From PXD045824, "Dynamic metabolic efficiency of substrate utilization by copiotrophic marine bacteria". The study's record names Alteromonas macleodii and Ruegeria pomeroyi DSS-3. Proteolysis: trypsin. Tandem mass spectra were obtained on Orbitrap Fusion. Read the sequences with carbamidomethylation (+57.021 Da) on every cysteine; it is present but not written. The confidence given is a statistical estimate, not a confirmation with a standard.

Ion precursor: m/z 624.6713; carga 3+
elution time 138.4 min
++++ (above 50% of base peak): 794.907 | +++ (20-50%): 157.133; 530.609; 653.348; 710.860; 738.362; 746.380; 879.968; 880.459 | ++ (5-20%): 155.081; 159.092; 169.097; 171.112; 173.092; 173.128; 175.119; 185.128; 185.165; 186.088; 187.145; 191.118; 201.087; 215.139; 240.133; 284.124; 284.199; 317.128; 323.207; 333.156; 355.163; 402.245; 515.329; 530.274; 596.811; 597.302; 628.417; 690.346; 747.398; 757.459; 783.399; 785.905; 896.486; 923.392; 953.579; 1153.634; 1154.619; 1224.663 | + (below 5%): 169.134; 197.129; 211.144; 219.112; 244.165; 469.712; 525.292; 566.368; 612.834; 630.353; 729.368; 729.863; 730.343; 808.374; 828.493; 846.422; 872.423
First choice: LGLPADAWPTAELLNRL with a sodium ion in place of a proton (+21.982 Da); the site is not settled
Certainty: fairly high
Close rivals: n/a
Protein's organism: Ruegeria pomeroyi | Measured neutral mass: 1870.992 Da
Peak labels:
- 402.245: y3
- 515.329: y4
- 628.417: y5
- 757.459: y6
- 828.493: y7
- 710.860: y12²⁺
- 746.380: y13²⁺
- 794.907: y14²⁺
- 530.274: y14³⁺
- 879.968: y16²⁺
- 171.112: b2
- 284.199: b3
- 846.422: b8
- 785.905: y14-H2O²⁺
- 159.092: imm W
- 530.609: y14³⁺+i